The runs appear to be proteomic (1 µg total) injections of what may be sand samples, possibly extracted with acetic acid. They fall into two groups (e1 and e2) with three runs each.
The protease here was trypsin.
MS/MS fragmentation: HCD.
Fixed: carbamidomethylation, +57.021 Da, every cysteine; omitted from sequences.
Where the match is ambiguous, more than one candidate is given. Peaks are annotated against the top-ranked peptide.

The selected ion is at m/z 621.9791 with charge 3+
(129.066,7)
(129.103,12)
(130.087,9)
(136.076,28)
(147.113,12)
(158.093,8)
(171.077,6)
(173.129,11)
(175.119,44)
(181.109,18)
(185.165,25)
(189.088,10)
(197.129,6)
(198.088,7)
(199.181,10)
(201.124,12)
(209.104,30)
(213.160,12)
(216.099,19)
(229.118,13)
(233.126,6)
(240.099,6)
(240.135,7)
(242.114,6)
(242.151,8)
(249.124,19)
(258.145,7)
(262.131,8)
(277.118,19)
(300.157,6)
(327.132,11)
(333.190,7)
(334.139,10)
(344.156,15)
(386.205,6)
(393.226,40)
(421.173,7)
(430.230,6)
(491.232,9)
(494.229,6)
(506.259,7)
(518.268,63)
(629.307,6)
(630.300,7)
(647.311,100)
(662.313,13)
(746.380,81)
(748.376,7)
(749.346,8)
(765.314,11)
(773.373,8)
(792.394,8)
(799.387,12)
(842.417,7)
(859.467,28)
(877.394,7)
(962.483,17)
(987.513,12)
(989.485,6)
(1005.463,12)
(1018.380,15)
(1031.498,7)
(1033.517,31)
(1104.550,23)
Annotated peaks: 175.119 = y1+; 333.190 = y3+; 518.268 = y5+; 647.311 = y6+; 746.380 = y7+; 859.467 = y8+; 430.230 = y8++; 987.513 = y9+; 277.118 = b2+; 334.139 = b3+; 421.173 = b4+; 662.313 = b6+; 749.346 = b7+; 1005.463 = b9+; 158.093 = y1-NH3+; 629.307 = y6-H2O+; 249.124 = a2+; 173.129 = int SL-CO; 185.165 = int LV-CO; 198.088 = int QS-H2O; 201.124 = int SL; 213.160 = int LV; 216.099 = int QS; 229.118 = int VE; 240.135 = int GSL-H2O; 242.151 = int LQ; 258.145 = int GSL; 344.156 = int QSQ; 386.205 = int GSLQ
Best hit: FEGSLQSQQLVEGQSAR
Confidence in the match: 0.99
PTMs: none
Chemical formula: C78H126N24O29
Monoisotopic mass: 1862.9123 Da
Mass error: +1.7 ppm
Share of listed intensity explained: 58%
Backbone bonds with an ion: 12 of 16
Observed mass: 1862.915 Da